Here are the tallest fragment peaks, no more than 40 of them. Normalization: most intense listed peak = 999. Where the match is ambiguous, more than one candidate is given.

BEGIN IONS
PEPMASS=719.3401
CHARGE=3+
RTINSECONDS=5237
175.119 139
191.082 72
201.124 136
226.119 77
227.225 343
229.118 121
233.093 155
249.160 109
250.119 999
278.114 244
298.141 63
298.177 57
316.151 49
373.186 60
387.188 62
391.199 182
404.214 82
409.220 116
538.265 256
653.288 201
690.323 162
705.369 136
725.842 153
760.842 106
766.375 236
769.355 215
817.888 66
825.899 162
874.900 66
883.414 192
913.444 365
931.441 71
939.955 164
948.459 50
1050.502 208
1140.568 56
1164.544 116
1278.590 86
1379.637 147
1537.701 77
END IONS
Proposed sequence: NYLDLSATNNHFIDEYAR
Confidence: secure
Also possible: none
Modifications: none
Monoisotopic mass: 2154.9970 Da
Share of listed intensity explained: 81%
Bonds covered: 15 of 17
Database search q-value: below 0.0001
Protein's organism: Danio rerio
Neutral mass: 2154.998 Da
Residues whose order the peaks leave open: N1-Y2, Y16-A17
Assignments: 175.119 is y1 | 201.124 is int LS | 229.118 is int LD | 250.119 is a2 | 278.114 is b2 | 298.141 is int DLS-18 | 316.151 is int DLS | 373.186 is b3-18 | 387.188 is int DLSA | 391.199 is b3 | 409.220 is y3 | 538.265 is y4 | 653.288 is y5 | 690.323 is y11(2+) | 725.842 is y12(2+) | 760.842 is y13-17(2+) | 766.375 is y6 | 769.355 is y13(2+) | 825.899 is y14(2+) | 874.900 is y15-17(2+) | 883.414 is y15(2+) | 913.444 is y7 | 931.441 is y16-17(2+) | 939.955 is y16(2+) | 1050.502 is y8 | 1164.544 is y9 | 1278.590 is y10 | 1379.637 is y11 | 1537.701 is y13

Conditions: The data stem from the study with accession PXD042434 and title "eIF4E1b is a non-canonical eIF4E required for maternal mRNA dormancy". The origin of the sample is Danio rerio. Enzymatic digestion was performed using trypsin. For these spectra the fragmentation method was HCD.